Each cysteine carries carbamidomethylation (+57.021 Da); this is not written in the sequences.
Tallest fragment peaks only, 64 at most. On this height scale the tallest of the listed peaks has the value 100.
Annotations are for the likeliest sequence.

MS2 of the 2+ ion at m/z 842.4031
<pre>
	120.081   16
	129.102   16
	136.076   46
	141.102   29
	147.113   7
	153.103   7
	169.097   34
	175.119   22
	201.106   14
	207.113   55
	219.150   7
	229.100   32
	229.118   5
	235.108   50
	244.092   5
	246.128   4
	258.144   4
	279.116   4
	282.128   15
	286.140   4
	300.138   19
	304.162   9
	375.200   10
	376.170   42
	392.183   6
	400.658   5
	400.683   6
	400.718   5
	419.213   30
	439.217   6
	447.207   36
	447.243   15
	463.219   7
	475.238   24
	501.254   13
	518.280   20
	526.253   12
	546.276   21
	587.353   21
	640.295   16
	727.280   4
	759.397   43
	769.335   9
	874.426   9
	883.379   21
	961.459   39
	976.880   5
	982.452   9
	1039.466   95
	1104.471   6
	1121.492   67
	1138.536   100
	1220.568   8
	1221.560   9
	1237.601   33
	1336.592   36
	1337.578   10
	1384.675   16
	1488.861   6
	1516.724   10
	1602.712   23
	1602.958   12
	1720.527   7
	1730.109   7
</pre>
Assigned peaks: 147.113 y1 +K; 439.217 y3 +YE; 526.253 y4 +S; 640.295 y5 +N; 769.335 y6 +E; 883.379 y7 +N; 982.452 y8 +V; 1039.466 y9 +G; 1138.536 y10 +V; 1237.601 y11 +V; 1384.675 y12 +F; 169.097 b2 +AP; 300.138 b3 +M; 447.207 b4 +F; 546.276 b5 +V; 129.102 y1-18; 258.144 y2-18; 1220.568 y11-17; 282.128 b3-18; 141.102 a2; 419.213 a4; 518.280 a5; 201.106 internal-PM-28; 229.100 internal-PM; 244.092 internal-NE; 279.116 internal-MF; 376.170 internal-PMF; 475.238 internal-PMFV; 120.081 imm F; 136.076 imm Y
Candidate sequences: {"APMFVVGVNENSYEK": "99%"}
Formula: C75H114N18O24S
Precursor mass error: -3.4 ppm
Bond coverage: 12 of 14
Order not fixed by the main ion series: A1-P2, Y13-E14

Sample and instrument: The sample was taken from Schistosoma mansoni. Conditions of this sample: material: esophageal fragment; time: adult, 45 days after mouse infection. Digested with trypsin.